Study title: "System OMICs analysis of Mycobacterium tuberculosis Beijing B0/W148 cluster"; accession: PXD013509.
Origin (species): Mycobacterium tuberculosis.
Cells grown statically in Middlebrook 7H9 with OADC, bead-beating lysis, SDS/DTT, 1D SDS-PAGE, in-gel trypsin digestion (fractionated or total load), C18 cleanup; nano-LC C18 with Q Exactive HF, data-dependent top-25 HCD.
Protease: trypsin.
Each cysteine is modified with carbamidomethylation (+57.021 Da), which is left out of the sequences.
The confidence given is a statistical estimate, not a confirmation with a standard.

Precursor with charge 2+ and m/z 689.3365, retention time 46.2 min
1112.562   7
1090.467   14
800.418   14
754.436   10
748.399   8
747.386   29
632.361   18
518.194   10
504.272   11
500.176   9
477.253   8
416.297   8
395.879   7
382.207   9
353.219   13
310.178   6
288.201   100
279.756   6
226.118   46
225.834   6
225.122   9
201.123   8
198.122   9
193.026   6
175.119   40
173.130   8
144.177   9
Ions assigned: 175.119 (y1 +R); 288.201 (y2 +L); 504.272 (y4 +TD); 632.361 (y5 +K); 747.386 (y6 +D); 518.194 (b5); 1090.467 (b10); 500.176 (b5-H2O); 201.123 (internal SI)
Proposed peptides:
#1 (pyro)-QGFDSIDKTDLR	confident, 99%
Mods: cyclisation to pyroglutamate on the N-terminus
Formula: C59H92N16O22
Calculated monoisotopic mass: 1376.6572 Da
Mass error: +0.9 ppm
Backbone bonds with an ion: 6 of 11
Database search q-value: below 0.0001
Precursor neutral mass: 1376.658 Da